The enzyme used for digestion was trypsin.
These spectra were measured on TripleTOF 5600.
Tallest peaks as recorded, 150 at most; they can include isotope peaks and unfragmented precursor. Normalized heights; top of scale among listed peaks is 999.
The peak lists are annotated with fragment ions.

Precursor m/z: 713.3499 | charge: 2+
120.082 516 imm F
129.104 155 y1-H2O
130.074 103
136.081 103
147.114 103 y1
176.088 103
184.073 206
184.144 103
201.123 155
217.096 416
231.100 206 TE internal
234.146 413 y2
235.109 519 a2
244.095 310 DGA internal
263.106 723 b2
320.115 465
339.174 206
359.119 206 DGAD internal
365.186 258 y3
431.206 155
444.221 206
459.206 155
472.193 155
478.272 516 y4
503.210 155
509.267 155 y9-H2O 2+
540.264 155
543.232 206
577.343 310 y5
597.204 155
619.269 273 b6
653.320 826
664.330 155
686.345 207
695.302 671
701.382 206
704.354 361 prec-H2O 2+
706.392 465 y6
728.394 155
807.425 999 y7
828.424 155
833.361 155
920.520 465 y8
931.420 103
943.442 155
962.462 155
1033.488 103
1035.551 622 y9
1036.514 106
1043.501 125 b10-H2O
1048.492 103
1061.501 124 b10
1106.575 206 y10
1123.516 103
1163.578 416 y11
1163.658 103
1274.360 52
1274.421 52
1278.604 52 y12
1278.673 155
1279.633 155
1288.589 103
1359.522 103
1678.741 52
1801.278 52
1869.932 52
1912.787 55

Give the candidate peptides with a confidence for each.
  FDGADLTEVIMSK (firm)

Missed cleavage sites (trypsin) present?
Missed sites: 0.

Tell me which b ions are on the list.
b2, b6 and b10.